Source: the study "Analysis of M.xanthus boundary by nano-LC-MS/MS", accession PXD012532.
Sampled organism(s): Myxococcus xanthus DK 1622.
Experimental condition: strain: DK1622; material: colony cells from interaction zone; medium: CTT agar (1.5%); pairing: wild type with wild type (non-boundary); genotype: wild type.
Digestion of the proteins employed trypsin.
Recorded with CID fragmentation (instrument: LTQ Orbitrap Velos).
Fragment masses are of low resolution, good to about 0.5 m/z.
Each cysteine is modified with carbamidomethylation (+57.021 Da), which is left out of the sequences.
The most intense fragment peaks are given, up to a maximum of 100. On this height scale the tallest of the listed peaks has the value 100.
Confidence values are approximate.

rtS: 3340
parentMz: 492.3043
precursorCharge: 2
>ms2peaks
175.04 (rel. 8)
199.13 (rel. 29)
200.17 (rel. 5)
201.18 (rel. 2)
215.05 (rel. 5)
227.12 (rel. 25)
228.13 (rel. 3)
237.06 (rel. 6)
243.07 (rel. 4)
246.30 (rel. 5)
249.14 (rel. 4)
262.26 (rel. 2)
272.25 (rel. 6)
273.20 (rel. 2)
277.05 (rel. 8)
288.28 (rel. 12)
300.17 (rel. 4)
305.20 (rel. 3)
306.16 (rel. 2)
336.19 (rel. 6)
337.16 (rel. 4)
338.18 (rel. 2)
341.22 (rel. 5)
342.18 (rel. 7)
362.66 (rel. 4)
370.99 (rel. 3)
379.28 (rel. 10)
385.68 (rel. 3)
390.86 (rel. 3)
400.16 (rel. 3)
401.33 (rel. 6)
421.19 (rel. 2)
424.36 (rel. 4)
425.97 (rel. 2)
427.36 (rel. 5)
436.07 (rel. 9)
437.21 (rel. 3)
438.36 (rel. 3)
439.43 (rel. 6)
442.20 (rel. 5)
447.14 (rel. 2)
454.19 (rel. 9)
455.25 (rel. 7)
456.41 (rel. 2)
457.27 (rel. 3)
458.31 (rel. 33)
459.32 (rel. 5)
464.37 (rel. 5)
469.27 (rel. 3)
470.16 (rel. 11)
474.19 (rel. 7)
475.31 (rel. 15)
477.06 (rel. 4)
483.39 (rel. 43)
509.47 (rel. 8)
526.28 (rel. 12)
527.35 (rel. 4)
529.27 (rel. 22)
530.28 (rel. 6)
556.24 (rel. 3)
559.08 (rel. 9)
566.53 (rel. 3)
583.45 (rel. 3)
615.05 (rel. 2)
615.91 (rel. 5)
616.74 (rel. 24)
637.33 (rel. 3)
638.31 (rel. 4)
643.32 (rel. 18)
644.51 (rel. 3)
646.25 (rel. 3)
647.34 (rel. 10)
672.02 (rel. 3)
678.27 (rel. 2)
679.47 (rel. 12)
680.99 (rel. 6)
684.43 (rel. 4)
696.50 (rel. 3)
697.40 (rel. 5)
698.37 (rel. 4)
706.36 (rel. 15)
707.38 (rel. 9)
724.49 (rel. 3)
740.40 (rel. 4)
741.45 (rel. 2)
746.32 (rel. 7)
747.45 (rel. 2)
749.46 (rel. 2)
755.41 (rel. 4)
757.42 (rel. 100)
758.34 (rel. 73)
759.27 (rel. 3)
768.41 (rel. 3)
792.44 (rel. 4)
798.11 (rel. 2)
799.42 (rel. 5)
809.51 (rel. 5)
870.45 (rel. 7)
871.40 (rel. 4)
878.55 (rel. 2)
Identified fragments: y1 175.04; y2 288.28; y3 401.33; y4 458.31; y5 529.27; y6 643.32; y7 757.42; y7++ 379.28; y8 870.45; y8++ 436.07; b2 227.12; b3 341.22; b5 526.28; b8 809.51; y7-NH3 740.40; b8-NH3 792.44; a2 199.13; p-H2O++ 483.39; y4 isotope 459.32; b5 isotope 527.35; y5 isotope 530.28; y6 isotope 644.51; y7-NH3 isotope 741.45; y8 isotope 871.40
Putative IDs: {"LINNAGILR": "99%"}
Modifications: none; Calculated mass: 982.5924 Da; Precursor mass error: +1.7 ppm; Bond coverage: 8 of 8; Species: Myxococcus xanthus; Cleavage: one end was not made by the enzyme; Order not shown by the fragments: none